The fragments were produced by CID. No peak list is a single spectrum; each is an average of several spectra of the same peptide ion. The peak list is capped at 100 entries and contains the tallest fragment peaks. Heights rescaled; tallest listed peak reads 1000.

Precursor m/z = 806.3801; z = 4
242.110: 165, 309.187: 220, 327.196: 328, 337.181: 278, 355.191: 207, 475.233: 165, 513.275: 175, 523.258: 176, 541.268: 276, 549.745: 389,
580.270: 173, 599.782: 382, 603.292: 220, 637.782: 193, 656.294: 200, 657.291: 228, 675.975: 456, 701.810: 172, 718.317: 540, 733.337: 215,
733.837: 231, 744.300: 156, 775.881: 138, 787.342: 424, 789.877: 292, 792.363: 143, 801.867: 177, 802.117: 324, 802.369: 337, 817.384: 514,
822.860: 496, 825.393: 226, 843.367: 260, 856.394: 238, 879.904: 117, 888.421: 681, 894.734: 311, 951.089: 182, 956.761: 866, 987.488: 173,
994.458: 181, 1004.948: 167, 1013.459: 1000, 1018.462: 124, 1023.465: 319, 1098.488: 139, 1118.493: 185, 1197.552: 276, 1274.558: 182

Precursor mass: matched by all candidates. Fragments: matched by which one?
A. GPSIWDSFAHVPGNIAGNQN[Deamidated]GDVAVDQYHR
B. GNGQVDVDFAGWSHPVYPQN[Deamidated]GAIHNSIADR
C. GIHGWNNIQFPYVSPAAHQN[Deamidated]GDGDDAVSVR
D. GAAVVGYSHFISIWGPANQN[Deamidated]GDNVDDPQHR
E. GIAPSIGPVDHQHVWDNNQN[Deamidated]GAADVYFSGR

Candidate A. b and y ions that find a matching peak: 30 for A, 1 for B, 1 for C, 0 for D and 2 for E.

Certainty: high, 98%
Peak labels: {"1013.46": "y19²⁺", "956.76": "y26³⁺", "888.42": "y7", "718.32": "y5", "817.38": "y6", "822.86": "y15²⁺", "675.98": "y19³⁺", "787.34": "y14²⁺", "549.75": "b10²⁺", "802.37": "precursor-NH3⁴⁺ 13C", "327.20": "a4", "802.12": "precursor-NH3⁴⁺", "1023.47": "y28³⁺", "894.73": "y25³⁺", "789.88": "b15²⁺", "337.18": "b4-H2O", "1197.55": "b11", "541.27": "b5", "856.39": "y24³⁺", "733.84": "b14²⁺ 13C", "825.39": "b16²⁺", "603.29": "y4", "733.34": "b14²⁺", "355.19": "b4", "656.29": "b6", "637.78": "y11²⁺", "1118.49": "b22²⁺", "1274.56": "y11", "994.46": "y27³⁺", "801.87": "precursor-H2O⁴⁺", "523.26": "b5-H2O", "513.28": "a5", "987.49": "y8", "580.27": "y10²⁺", "701.81": "y12²⁺", "1004.95": "y19-NH3²⁺", "242.11": "b3", "475.23": "y3", "1098.49": "b10"}